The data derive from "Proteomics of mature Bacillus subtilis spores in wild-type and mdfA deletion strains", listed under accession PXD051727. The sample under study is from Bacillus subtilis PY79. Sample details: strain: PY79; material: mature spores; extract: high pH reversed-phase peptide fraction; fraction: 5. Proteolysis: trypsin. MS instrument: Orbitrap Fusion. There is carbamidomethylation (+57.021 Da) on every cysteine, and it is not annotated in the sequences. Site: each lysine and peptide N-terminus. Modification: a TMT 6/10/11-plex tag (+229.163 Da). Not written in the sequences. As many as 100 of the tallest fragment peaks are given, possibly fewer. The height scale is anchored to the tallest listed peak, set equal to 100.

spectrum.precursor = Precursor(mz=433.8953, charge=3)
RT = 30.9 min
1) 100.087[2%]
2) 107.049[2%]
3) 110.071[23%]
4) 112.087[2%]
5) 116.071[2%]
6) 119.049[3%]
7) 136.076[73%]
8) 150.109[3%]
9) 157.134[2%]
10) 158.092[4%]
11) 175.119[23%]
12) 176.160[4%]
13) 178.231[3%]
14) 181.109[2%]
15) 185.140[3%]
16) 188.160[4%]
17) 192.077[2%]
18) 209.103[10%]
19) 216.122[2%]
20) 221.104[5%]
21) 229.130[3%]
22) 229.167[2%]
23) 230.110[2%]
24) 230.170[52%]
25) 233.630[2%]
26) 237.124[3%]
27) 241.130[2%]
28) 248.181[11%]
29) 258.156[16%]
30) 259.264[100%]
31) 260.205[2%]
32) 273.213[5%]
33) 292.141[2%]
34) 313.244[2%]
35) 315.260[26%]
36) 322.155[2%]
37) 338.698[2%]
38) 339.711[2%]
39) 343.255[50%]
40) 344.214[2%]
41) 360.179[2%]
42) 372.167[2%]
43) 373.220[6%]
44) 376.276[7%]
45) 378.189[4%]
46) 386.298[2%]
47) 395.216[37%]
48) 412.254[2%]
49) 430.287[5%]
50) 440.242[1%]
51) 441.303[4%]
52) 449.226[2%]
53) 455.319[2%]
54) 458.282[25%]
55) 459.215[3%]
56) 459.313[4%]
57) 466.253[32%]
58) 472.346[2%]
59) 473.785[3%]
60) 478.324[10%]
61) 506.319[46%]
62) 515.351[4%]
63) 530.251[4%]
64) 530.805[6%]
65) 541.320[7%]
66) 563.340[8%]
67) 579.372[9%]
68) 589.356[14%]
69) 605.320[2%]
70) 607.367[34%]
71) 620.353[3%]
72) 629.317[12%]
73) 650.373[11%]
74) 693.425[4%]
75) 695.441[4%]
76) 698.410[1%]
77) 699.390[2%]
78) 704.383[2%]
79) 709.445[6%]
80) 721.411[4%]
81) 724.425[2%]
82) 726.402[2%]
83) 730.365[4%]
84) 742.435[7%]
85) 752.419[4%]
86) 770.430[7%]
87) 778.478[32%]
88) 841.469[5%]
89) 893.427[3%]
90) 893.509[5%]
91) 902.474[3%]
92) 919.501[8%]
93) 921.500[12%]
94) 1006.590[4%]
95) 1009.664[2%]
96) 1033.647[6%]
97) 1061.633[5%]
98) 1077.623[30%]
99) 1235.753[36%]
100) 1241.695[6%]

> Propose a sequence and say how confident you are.
LYTYAHM[Oxidation]R
ID confidence: almost certain
Lower-ranked matches: -

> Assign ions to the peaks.
110.071: H immonium; 112.087: R-NH3 immonium; 136.076: Y immonium; 158.092: y1-NH3+; 175.119: y1+; 230.110: y3++; 230.170: tag ion; 258.156: y2-CH4SO+; 315.260: a1+; 322.155: y2+; 343.255: b1+; 372.167: internal YAH; 395.216: y3-CH4SO+; 459.215: y3+; 466.253: y4-CH4SO+; 478.324: a2+; 506.319: b2+; 530.251: y4+; 579.372: a3+; 589.356: b3-H2O+; 607.367: b3+; 629.317: y5-CH4SO+; 730.365: y6-CH4SO+; 742.435: a4+; 752.419: b4-H2O+; 770.430: b4+; 841.469: b5+; 893.427: y7-CH4SO+

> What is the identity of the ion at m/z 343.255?
The peak at m/z 343.255 belongs to b1+, i.e. the first residue (L), charge 1+.

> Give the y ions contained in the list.
y1, y2, y3 and y4.

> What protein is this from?
Oligopeptidase PepF (pepF, O31605), residues 140 to 147.

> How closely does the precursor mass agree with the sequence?
Since the calculated m/z is 433.8954, the error works out to -0.3 ppm.